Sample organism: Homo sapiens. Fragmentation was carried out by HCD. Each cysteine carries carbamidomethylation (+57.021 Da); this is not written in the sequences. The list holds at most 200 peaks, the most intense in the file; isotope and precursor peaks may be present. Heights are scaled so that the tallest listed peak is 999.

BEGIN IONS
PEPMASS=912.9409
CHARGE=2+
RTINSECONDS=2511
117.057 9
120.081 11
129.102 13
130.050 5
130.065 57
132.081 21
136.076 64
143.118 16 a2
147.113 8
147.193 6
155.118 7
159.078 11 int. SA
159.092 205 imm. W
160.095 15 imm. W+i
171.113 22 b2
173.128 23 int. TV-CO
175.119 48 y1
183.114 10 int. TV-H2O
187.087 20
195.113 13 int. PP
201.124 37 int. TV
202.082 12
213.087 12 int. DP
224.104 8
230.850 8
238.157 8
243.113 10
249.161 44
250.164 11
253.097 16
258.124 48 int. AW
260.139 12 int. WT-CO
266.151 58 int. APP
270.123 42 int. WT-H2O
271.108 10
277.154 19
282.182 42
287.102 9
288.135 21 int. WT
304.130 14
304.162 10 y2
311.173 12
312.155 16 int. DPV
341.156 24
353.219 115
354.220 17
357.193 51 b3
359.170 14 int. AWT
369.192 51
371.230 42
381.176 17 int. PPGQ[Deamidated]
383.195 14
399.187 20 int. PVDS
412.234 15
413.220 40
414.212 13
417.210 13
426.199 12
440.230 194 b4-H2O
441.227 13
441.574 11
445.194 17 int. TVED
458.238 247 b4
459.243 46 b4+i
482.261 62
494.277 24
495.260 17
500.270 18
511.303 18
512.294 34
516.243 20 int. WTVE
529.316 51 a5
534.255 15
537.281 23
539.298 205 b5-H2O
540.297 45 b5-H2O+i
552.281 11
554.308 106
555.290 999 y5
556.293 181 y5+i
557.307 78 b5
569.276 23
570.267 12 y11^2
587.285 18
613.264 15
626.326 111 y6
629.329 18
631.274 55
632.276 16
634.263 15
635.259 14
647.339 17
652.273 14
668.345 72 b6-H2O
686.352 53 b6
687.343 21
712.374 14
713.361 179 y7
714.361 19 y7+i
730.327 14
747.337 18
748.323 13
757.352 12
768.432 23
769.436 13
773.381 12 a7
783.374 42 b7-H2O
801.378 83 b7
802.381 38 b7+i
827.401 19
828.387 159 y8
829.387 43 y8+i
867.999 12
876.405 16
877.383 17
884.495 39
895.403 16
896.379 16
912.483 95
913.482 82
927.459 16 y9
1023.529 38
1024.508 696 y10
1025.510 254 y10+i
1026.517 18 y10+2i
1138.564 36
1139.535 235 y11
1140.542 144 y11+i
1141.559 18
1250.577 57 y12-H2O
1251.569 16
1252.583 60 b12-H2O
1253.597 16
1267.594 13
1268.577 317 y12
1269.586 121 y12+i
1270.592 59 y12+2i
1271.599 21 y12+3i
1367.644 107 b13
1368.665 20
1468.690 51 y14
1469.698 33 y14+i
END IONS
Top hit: VAWTVEDPVDSAPPGQ[Deamidated]R
Reliability: 0.99
Precursor mass error: -1.0 ppm
Intensity explained: 75%
Protein's organism: Homo sapiens
Neutral mass: 1823.867 Da
Residues the ladder does not order: V1-A2, P14-G15